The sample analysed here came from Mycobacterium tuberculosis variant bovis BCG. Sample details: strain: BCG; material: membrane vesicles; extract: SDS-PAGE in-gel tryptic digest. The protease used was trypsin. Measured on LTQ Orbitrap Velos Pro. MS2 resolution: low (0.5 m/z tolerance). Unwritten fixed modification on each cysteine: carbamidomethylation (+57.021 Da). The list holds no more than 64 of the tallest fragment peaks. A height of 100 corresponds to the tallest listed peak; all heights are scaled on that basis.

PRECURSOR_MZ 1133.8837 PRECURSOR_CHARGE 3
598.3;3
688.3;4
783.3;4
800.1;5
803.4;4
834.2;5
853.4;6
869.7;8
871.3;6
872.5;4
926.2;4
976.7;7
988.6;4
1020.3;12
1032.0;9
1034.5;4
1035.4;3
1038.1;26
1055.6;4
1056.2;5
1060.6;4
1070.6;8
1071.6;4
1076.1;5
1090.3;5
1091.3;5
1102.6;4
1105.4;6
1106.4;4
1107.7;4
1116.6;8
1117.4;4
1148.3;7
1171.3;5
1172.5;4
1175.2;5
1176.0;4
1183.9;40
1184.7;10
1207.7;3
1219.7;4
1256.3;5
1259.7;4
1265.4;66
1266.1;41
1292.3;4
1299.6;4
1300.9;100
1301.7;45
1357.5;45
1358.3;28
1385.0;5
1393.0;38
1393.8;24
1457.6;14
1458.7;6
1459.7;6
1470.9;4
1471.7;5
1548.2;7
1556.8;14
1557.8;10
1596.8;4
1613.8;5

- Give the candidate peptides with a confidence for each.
  SSNPTEAIAYANAASTLAAHAQSLANADVQSAQR, probability 99%

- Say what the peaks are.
  b6-H2O: 598.3
y6: 688.3
y7: 803.4
b9-H2O: 853.4
y17^2: 869.7
b9: 871.3
b9+i: 872.5
y18^2: 926.2
y19^2: 976.7
y9: 988.6
y20^2: 1020.3
y31-H2O^3: 1032.0
b10: 1034.5
y31^3: 1038.1
y21^2: 1055.6
y22^2: 1091.3
y23^2: 1148.3
b24^2: 1171.3
y11: 1172.5
y24^2: 1183.9
b12: 1219.7
y12: 1259.7
y25^2: 1265.4
y26^2: 1300.9
y27^2: 1357.5
y28^2: 1393.0
y29^2: 1457.6

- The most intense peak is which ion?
  Ion: y26^2. m/z: 1300.9. Corresponds to the last 26 residues (AYANAASTLAAHAQSLANADVQSAQR), charge 2+.